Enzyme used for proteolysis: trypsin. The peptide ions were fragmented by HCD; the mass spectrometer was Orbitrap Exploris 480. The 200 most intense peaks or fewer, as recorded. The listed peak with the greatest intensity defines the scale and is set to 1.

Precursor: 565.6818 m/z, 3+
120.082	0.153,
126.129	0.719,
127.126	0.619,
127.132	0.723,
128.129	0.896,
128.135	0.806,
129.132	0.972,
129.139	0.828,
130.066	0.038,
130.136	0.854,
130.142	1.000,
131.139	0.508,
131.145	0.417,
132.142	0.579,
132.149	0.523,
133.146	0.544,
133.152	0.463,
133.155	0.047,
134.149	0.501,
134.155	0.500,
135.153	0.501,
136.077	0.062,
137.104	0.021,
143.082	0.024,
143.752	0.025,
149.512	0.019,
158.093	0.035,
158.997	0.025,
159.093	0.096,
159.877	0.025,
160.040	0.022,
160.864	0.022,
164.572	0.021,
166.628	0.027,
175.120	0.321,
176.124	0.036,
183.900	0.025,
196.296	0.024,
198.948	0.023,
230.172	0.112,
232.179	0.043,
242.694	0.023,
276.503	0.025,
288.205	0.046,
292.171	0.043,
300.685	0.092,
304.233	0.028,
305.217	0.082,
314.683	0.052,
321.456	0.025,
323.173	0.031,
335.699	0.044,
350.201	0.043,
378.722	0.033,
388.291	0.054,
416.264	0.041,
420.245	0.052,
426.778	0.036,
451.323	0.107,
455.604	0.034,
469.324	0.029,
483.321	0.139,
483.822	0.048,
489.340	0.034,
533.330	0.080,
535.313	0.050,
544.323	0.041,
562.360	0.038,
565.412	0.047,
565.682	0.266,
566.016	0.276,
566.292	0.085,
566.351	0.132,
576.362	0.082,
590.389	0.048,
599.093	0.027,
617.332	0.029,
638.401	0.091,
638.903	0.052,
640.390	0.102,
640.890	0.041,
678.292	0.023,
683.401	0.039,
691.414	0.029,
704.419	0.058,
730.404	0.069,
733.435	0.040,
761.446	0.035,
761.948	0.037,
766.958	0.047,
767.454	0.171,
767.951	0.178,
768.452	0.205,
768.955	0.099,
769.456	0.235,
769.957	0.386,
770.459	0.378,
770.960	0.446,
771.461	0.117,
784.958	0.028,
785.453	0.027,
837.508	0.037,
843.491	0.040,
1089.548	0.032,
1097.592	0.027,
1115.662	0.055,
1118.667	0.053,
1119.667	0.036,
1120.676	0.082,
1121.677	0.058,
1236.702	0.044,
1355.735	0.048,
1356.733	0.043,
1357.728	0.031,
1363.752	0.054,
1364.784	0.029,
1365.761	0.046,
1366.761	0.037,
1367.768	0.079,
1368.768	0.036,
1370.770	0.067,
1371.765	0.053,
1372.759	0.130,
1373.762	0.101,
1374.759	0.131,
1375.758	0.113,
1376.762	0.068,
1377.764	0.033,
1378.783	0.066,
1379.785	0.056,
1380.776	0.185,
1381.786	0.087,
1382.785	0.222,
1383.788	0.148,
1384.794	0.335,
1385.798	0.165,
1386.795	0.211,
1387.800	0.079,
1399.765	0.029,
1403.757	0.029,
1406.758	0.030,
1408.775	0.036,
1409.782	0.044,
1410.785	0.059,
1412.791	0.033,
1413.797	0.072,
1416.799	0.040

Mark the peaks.
175.12 y1 +R | 288.21 y2 +L | 416.26 y3 +Q | 544.32 y4 +Q | 730.40 y5 +W | 843.49 y6 +L | 638.40 y7++ +K[+304.2071] | 420.25 b1 +[+304.2071]-D | 426.78 b2++ +K[+304.2071] | 483.32 b3++ +L | 576.36 b4++ +W | 640.39 b5++ +Q | 704.42 b6++ +Q | 158.09 y1-NH3 | 565.68 parent+++ | 159.09 Imm-W | 305.22 whole tag | 126.13 reporter | 127.13 reporter | 127.13 reporter | 128.13 reporter | 128.14 reporter | 129.13 reporter | 129.14 reporter | 130.14 reporter | 130.14 reporter | 131.14 reporter | 131.15 reporter | 132.14 reporter | 132.15 reporter | 133.15 reporter | 133.15 reporter | 133.16 reporter | 134.15 reporter | 134.16 reporter | 135.15 reporter | 176.12 y1 isotope | 483.82 b3++ isotope | 566.02 parent+++ isotope | 566.35 parent+++ 2nd isotope | 638.90 y7++ isotope | 640.89 b5++ isotope

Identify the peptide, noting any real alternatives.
{"[+304.2071]-DK[+304.2071]LWQQLR": 0.99}

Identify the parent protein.
Oxygen-dependent coproporphyrinogen-III oxidase, mitochondrial (Cpox, P36552), residues 370 to 377.

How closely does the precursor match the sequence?
The error is +6.5 ppm, given a calculated m/z of 565.6781.

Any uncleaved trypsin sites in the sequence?
Missed sites: 1, after K2.

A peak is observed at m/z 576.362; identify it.
The peak at m/z 576.362 is assigned to b4++, which represents the first 4 residues (DKLW), charge 2+.